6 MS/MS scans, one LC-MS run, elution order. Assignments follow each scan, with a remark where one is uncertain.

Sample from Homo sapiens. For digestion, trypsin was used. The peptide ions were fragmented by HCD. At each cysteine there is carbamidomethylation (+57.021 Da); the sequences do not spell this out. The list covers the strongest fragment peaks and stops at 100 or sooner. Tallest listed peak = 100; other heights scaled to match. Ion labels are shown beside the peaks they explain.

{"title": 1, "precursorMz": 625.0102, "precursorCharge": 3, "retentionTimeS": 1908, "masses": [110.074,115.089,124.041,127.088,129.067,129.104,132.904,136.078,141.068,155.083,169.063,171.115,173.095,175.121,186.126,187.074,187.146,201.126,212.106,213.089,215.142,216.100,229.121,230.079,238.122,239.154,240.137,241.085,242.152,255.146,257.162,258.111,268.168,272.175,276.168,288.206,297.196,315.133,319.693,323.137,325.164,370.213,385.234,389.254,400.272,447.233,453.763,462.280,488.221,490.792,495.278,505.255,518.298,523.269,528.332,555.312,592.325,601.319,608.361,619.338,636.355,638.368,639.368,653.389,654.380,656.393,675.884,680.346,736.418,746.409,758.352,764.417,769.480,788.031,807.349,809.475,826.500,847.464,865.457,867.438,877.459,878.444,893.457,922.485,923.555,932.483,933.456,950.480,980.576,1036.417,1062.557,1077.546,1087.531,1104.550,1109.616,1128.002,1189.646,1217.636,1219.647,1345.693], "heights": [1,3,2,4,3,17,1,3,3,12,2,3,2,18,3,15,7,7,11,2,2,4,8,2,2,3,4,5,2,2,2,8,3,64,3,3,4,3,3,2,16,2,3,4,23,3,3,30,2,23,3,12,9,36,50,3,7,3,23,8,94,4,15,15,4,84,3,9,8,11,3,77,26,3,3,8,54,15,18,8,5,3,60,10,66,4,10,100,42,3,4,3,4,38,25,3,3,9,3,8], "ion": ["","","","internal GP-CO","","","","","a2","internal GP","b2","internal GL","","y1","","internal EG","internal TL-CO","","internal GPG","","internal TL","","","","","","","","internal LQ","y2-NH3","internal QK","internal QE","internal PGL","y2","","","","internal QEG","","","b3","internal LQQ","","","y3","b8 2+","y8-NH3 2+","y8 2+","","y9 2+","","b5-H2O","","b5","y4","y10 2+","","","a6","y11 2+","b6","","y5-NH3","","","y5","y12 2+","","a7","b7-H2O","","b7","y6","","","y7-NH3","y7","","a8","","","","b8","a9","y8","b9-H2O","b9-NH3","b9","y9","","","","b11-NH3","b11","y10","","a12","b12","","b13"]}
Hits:
1. [-17.0265]-QGRPTLQEGPGLQQKPR (0.99)
Error: +6.5 ppm; Protein: TBC1 domain family member 22A (TBC1D22A, Q8WUA7)

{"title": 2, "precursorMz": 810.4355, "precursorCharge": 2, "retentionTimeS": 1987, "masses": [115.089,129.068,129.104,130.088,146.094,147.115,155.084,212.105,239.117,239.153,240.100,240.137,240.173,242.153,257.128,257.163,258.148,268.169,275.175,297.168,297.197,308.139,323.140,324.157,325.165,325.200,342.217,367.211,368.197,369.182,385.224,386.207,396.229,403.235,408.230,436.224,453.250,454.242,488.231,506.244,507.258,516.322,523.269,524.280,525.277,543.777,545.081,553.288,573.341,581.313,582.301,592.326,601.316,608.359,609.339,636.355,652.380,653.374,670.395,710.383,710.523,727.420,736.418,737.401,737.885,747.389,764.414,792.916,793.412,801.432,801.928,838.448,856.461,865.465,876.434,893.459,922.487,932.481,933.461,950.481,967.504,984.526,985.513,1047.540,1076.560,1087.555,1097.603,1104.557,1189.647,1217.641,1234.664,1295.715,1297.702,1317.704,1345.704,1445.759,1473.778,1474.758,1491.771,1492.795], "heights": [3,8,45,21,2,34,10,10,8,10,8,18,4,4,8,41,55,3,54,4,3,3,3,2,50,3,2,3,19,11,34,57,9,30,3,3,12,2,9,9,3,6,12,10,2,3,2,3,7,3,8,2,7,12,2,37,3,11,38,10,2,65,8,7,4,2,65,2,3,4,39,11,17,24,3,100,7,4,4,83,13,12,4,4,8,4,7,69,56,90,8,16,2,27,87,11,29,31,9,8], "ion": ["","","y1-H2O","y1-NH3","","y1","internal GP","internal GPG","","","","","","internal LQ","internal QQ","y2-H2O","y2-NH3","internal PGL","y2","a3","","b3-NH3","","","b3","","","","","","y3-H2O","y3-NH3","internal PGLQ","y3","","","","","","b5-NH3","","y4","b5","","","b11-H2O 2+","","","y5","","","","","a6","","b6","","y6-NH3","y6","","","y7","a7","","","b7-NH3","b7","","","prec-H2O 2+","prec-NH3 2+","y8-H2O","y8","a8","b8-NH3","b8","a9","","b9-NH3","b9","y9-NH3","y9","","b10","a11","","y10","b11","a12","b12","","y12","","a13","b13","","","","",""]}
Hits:
1. [-17.0265]-QGRPTLQEGPGLQQK (0.99)
Error: +8.5 ppm; Protein: TBC1 domain family member 22A (TBC1D22A, Q8WUA7)

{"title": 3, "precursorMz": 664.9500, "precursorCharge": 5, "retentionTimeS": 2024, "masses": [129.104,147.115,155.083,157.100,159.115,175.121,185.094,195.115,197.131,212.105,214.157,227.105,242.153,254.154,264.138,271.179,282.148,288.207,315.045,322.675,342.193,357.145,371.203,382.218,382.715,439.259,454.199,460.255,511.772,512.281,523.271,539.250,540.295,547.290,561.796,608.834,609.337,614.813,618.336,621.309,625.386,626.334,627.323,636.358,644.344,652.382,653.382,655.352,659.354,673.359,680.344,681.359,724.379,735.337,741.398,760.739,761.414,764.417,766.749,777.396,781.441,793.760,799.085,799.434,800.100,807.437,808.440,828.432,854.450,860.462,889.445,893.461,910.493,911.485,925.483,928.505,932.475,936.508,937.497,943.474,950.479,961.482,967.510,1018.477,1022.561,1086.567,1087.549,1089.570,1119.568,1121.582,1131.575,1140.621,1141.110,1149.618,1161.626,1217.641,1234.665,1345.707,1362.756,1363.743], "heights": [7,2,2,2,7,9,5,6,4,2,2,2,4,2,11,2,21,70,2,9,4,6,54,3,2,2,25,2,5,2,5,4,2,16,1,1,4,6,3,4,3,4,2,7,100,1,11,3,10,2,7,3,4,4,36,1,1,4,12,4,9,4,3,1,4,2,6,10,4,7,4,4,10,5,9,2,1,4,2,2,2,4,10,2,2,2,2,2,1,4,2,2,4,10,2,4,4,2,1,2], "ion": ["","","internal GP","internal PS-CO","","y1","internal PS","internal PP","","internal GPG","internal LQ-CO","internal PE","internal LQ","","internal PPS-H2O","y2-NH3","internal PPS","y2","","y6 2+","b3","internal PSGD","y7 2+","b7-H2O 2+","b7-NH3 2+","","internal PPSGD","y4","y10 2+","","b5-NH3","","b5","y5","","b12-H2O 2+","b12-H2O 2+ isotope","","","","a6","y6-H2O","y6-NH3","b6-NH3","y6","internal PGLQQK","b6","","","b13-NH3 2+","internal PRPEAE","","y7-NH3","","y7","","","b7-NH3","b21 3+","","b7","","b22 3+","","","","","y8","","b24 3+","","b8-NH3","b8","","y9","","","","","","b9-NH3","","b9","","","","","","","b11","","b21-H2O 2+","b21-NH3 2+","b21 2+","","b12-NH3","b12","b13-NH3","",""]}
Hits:
1. QGRPTLQEGPGLQQKPRPEAEPPSPPSGDLR via the M+1 peak (0.45)
2. QGRPTLQEGPGLQQ[+0.9840]KPRPEAEPPSPPSGDLR (0.25)
3. QGRPTLQEGPGLQ[+0.9840]QKPRPEAEPPSPPSGDLR (0.20)
Protein: TBC1 domain family member 22A (TBC1D22A, Q8WUA7)

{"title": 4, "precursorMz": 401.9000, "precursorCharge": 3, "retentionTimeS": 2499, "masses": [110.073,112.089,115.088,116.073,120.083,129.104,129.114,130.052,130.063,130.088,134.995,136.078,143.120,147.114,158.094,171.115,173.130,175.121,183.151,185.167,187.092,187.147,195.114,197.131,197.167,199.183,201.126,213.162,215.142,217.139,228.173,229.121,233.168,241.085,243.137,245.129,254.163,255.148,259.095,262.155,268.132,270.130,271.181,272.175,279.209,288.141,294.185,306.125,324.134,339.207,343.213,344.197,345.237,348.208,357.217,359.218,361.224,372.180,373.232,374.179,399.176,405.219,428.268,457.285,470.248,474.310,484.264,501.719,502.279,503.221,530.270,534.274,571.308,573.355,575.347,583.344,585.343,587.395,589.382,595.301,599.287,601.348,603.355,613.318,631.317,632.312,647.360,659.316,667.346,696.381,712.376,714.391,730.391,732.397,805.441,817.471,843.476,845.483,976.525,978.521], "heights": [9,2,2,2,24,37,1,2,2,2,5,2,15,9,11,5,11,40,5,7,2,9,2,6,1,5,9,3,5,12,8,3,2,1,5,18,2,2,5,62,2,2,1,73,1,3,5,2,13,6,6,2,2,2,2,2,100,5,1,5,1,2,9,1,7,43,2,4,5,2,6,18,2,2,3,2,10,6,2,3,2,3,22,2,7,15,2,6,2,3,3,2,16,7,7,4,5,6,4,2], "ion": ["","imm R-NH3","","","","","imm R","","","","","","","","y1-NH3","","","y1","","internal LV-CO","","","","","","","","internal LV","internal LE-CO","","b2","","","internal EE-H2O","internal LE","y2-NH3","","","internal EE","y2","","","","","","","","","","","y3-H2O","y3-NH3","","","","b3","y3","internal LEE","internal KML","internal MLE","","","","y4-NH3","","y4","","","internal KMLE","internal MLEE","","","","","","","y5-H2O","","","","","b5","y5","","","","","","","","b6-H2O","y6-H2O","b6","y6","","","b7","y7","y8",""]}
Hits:
1. VKMLEELVSR (0.98)
Error: +7.4 ppm; Protein: TBC1 domain family member 22A (TBC1D22A, Q8WUA7)

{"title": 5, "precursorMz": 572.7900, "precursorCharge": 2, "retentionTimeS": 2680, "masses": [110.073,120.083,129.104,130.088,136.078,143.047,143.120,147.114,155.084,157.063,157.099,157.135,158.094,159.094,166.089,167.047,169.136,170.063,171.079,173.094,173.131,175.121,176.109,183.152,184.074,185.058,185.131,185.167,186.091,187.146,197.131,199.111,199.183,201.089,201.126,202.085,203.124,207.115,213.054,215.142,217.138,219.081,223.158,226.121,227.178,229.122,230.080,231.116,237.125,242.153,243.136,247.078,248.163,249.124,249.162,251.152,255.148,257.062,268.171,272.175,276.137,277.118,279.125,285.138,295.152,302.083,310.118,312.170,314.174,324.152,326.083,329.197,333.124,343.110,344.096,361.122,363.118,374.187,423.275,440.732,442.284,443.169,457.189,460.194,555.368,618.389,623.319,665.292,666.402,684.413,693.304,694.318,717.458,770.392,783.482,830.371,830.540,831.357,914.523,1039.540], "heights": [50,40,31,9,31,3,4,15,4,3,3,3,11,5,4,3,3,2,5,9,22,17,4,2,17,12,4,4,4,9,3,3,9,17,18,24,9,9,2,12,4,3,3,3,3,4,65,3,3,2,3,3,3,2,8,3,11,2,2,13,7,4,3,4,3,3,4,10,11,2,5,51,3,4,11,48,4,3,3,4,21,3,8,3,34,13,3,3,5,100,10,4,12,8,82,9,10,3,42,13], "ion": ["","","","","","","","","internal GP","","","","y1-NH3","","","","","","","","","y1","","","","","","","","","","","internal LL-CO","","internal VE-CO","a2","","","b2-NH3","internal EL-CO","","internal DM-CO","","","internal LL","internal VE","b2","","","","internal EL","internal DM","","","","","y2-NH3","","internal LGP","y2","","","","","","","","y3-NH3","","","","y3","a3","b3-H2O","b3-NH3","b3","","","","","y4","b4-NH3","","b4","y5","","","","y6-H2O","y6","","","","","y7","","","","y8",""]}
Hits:
1. NDMVELLGPR via the M+1 peak (0.90)
Protein: Mitochondrial inner membrane m-AAA protease component AFG3L2 (AFG3L2, Q9Y4W6)

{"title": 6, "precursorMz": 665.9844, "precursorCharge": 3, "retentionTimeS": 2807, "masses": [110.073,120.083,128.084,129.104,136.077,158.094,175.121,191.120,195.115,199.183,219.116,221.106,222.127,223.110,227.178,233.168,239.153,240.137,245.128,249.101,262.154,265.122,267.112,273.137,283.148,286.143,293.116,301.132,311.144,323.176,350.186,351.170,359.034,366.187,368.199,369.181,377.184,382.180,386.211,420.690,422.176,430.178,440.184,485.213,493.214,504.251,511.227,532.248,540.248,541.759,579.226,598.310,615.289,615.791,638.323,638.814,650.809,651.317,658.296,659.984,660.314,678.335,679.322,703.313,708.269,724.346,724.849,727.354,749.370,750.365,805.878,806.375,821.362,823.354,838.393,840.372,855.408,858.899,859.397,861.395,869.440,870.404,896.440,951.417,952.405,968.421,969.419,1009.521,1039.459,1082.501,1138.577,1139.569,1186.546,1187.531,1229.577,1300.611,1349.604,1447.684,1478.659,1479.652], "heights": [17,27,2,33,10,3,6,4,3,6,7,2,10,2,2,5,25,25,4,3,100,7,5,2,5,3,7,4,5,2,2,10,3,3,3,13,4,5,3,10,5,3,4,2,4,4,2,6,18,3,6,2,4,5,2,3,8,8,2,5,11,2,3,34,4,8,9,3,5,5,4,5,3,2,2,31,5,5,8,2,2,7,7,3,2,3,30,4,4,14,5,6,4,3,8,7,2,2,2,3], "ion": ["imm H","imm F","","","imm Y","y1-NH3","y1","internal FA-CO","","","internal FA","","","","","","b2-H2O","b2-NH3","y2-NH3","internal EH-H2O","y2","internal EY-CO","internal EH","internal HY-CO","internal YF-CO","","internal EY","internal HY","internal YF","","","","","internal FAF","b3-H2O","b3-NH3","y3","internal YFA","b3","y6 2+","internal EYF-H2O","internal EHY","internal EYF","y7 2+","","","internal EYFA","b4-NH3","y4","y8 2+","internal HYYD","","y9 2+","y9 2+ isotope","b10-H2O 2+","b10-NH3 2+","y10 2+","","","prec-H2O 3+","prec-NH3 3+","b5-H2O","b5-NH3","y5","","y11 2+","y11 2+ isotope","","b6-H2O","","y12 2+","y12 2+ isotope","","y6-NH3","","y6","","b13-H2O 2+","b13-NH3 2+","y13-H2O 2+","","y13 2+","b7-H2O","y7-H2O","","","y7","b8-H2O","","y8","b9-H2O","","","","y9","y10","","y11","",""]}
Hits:
1. QKEYFAFIEHYYDSR (0.99)
Error: +7.6 ppm; Protein: TBC1 domain family member 22A (TBC1D22A, Q8WUA7)